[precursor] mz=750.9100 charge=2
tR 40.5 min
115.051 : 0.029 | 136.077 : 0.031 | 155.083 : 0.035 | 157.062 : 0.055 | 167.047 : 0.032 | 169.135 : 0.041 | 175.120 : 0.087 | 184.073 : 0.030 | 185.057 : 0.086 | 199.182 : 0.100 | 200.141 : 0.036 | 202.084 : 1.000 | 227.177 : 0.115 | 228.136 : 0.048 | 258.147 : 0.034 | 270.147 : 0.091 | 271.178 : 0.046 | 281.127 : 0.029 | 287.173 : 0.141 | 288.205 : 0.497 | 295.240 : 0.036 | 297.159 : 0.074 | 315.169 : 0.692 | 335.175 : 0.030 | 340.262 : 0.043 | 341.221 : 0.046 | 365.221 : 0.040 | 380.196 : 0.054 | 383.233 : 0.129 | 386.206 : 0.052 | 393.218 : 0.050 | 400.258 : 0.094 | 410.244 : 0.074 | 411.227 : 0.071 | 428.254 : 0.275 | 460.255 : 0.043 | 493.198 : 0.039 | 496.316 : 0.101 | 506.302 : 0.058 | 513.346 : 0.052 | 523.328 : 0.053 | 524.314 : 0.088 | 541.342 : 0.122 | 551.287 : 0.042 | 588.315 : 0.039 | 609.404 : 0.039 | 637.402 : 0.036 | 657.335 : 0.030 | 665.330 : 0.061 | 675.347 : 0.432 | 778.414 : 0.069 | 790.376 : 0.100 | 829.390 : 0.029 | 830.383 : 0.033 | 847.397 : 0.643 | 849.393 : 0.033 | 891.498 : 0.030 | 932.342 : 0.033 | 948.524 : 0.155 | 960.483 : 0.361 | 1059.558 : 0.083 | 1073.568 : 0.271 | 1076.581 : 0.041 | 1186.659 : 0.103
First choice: SNIILLGDSQGDLR (almost certain)
Chemical formula: C63H109N19O23
Error: +7.4 ppm
Matched intensity: 80%
Residues the ladder does not order: S1-N2, G11-D12
Peak annotations:
m/z 175.120: y1
m/z 288.205: y2
m/z 460.255: y4
m/z 588.315: y5
m/z 675.347: y6
m/z 790.376: y7
m/z 847.397: y8
m/z 960.483: y9
m/z 1073.568: y10
m/z 1186.659: y11
m/z 202.084: b2
m/z 315.169: b3
m/z 428.254: b4
m/z 541.342: b5
m/z 271.178: y2-NH3
m/z 386.206: y3-NH3
m/z 657.335: y6-H2O
m/z 829.390: y8-H2O
m/z 184.073: b2-H2O
m/z 185.057: b2-NH3
m/z 297.159: b3-H2O
m/z 410.244: b4-H2O
m/z 411.227: b4-NH3
m/z 523.328: b5-H2O
m/z 524.314: b5-NH3
m/z 637.402: b6-NH3
m/z 287.173: a3
m/z 400.258: a4
m/z 513.346: a5
m/z 199.182: int(II-CO)
m/z 200.141: int(NI-CO)
m/z 227.177: int(II)
m/z 228.136: int(NI)
m/z 340.262: int(IIL)
m/z 341.221: int(NII)

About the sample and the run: Source organism: Homo sapiens. Spectra were acquired by HCD fragmentation.